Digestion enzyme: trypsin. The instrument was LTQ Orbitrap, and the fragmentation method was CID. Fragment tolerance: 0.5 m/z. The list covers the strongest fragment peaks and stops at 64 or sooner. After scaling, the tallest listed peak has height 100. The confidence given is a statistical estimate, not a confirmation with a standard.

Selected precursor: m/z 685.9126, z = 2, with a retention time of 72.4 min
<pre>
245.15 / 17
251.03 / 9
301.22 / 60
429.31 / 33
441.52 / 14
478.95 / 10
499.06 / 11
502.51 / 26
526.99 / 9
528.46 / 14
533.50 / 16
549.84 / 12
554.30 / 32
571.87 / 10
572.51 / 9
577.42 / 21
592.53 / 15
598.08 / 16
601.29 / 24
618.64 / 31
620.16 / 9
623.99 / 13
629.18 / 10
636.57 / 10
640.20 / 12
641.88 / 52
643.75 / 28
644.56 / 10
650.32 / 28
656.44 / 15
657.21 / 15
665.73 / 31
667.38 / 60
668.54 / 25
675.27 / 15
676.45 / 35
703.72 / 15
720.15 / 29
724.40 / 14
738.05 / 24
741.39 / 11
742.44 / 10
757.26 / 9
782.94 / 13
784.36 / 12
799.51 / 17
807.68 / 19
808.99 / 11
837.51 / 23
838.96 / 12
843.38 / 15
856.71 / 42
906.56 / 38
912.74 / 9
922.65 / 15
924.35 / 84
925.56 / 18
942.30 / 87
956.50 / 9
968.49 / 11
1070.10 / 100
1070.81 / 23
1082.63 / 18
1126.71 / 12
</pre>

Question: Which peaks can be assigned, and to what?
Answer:
m/z 245.15: b2
m/z 301.22: y3
m/z 429.31: y4
m/z 528.46: y5
m/z 554.30: b5-H2O
m/z 572.51: b5
m/z 667.38: b6-H2O
m/z 668.54: b6-H2O isotope
m/z 676.45: precursor-H2O^2
m/z 724.40: b7-H2O
m/z 799.51: y8
m/z 843.38: b8
m/z 912.74: y9
m/z 1070.81: b10
m/z 1126.71: y11

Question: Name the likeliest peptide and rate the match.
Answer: MLITILGTVKPNA
Estimated probability: 0.99

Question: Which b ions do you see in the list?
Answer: b2, b5, b8 and b10.